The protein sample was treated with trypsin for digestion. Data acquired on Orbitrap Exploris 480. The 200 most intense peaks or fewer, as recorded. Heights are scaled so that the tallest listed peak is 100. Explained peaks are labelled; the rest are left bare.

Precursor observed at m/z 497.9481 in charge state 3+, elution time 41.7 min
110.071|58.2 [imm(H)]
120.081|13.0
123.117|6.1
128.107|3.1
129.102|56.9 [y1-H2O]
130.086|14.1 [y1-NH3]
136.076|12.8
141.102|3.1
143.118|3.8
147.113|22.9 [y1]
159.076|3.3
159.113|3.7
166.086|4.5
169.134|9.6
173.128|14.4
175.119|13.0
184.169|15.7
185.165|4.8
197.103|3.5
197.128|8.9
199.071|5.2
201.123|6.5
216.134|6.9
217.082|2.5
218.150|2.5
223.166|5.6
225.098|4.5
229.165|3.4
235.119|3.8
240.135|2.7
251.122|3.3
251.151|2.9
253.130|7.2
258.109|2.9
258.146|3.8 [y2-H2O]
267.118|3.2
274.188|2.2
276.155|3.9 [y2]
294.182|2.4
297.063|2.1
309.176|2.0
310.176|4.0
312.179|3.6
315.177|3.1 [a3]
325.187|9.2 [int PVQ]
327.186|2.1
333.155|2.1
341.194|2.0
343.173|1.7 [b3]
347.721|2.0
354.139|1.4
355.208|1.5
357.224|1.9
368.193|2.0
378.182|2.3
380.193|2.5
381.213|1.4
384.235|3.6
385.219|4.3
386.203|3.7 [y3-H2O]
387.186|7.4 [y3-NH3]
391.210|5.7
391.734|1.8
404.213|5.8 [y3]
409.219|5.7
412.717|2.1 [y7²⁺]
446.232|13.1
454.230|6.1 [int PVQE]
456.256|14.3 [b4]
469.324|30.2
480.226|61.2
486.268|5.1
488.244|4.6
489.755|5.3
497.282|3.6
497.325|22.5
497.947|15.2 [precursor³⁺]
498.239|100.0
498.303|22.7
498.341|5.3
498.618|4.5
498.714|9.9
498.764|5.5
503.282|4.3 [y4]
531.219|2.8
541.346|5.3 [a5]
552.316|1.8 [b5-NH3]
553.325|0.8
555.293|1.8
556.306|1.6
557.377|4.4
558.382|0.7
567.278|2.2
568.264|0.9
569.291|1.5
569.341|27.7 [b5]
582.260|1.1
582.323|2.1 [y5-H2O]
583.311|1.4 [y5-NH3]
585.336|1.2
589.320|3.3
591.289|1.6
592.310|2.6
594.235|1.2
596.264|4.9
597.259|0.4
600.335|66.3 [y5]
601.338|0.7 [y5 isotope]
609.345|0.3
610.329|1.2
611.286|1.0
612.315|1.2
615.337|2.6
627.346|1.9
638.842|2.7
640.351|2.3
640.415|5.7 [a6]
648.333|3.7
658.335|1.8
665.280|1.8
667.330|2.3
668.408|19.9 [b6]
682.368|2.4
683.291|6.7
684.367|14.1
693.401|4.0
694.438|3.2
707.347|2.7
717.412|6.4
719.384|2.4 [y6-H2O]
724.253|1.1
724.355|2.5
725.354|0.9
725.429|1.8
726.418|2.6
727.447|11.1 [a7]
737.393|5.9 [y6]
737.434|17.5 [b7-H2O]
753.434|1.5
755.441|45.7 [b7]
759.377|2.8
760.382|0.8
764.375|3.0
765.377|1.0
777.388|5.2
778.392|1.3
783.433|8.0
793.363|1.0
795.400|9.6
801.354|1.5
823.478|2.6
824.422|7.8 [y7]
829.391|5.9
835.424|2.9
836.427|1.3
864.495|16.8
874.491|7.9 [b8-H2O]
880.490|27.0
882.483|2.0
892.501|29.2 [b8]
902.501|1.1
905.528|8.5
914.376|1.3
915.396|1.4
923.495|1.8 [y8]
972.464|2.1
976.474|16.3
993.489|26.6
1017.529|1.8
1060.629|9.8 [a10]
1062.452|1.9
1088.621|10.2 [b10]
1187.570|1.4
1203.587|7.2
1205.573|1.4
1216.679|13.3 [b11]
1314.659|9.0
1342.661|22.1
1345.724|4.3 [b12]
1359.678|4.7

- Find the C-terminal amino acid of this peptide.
  Lysine, written K.

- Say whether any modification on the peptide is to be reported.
  Negative.

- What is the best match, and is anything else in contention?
  * REGLLVSHPVQEK 99%

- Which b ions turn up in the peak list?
  b3, b4, b5, b6, b7, b8, b10, b11 and b12.

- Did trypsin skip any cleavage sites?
  n = 1; after R1.